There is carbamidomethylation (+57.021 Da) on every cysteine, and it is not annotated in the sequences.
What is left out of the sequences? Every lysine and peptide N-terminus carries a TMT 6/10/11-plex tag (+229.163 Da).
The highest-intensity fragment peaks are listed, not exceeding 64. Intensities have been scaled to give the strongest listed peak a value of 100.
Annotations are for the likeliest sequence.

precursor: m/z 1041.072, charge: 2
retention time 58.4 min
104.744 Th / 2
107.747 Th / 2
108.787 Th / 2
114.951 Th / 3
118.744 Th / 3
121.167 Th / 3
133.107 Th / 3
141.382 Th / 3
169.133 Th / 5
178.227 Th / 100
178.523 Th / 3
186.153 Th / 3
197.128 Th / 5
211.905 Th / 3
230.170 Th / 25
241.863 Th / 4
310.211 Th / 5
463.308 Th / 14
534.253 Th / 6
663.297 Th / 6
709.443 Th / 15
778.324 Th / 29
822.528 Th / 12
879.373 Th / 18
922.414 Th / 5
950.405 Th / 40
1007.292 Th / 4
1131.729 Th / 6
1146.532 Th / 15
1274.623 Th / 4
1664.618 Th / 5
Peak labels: y2 +SK 463.31 | y4 +FV 709.44 | y5 +I 822.53 | y8 +PVI 1131.73 | b3 +CGS 534.25 | b4 +E 663.30 | b5 +D 778.32 | b6 +T 879.37 | b7 +A 950.41 | b9 +PV 1146.53 | a7 922.41 | internal PV-CO 169.13 | internal PV 197.13 | internal PVI 310.21 | cleaved tag 230.17
Best candidate: CGSEDTAPVIIFVSK
P(correct): 99%
PTMs: only the fixed ones
Formula: C87[13C]8H155N19[15N]2O28S
Theoretical neutral mass: 2080.1280 Da
Matched intensity: 59%
Backbone bonds with an ion: 9 of 14
Protein: Elongation factor-like GTPase 1 (Efl1, A6JCK4)
Precursor neutral mass: 2080.129 Da
Order taken from the database: C1-S3, P8-V9, F12-V13, S14-K15

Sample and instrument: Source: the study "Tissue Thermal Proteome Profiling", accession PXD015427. Sampled organism(s): Rattus norvegicus. Proteins were cut into peptides with trypsin. Instrument: Q Exactive (fragmentation by HCD).